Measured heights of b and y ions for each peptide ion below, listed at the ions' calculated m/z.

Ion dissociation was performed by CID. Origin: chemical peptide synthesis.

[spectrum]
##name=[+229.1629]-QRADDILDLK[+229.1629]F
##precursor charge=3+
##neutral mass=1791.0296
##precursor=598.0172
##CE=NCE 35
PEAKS
- 257.669 | 4.0 b2^2;
- 293.187 | 1.0 b3^2;
- 350.701 | 39.0 b4^2;
- 358.229 | 2.0 b1;
- 408.214 | 82.0 b5^2;
- 432.773 | 2.0 y5^2;
- 464.756 | 9.0 b6^2;
- 514.330 | 3.0 b2;
- 521.298 | 20.0 b7^2;
- 523.344 | 14.0 y2;
- 546.829 | 1.0 y7^2;
- 578.812 | 100.0 b8^2;
- 585.367 | 1.0 b3;
- 635.354 | 13.0 b9^2;
- 636.428 | 39.0 y3;
- 700.394 | 2.0 b4;
- 751.455 | 17.0 y4;
- 813.983 | 2.0 b10^2;
- 815.421 | 3.0 b5;
- 864.539 | 7.0 y5;
- 928.505 | 3.0 b6;
- 977.623 | 22.0 y6;
- 1041.589 | 1.0 b7;
- 1092.650 | 8.0 y7;
- 1156.616 | 2.0 b8

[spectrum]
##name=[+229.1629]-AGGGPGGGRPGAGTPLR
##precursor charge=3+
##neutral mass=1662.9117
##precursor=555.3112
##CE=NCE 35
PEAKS
- 175.119 | 14.0 y1;
- 301.207 | 9.0 b1;
- 358.229 | 4.0 b2;
- 385.256 | 23.0 y3;
- 415.250 | 7.0 b3;
- 448.749 | 43.0 b9^2;
- 462.772 | 1.0 y9^2;
- 472.272 | 33.0 b4;
- 486.303 | 2.0 y4;
- 491.283 | 2.0 y10^2;
- 497.275 | 1.0 b10^2;
- 519.794 | 1.0 y11^2;
- 525.786 | 2.0 b11^2;
- 543.325 | 7.0 y5;
- 561.304 | 2.0 b12^2;
- 569.324 | 1.0 b5;
- 589.815 | 7.0 b13^2;
- 596.831 | 6.0 y13^2;
- 614.362 | 7.0 y6;
- 625.342 | 2.0 y14^2;
- 626.346 | 65.0 b6;
- 640.339 | 57.0 b14^2;
- 653.852 | 7.0 y15^2;
- 671.383 | 14.0 y7;
- 682.363 | 23.0 y16^2;
- 683.367 | 32.0 b7;
- 688.865 | 8.0 b15^2;
- 740.389 | 14.0 b8;
- 745.407 | 73.0 b16^2;
- 768.436 | 100.0 y8;
- 896.490 | 2.0 b9

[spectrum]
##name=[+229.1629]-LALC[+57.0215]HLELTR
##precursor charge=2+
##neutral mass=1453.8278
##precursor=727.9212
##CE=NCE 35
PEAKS
- 276.167 | 28.6 y2;
- 343.254 | 50.0 b1;
- 389.251 | 35.7 y3;
- 412.736 | 28.6 b5^2;
- 414.291 | 35.7 b2;
- 469.278 | 21.4 b6^2;
- 518.293 | 14.3 y4;
- 527.375 | 28.6 b3;
- 533.799 | 92.9 b7^2;
- 556.798 | 7.1 y9^2;
- 590.341 | 42.8 b8^2;
- 631.377 | 35.7 y5;
- 640.865 | 7.1 b9^2;
- 687.406 | 35.7 b4;
- 768.436 | 28.6 y6;
- 824.465 | 28.6 b5;
- 928.467 | 50.0 y7;
- 937.549 | 21.4 b6;
- 1041.551 | 42.8 y8;
- 1066.592 | 42.8 b7;
- 1112.588 | 100.0 y9;
- 1179.676 | 14.3 b8;
- 1280.723 | 21.4 b9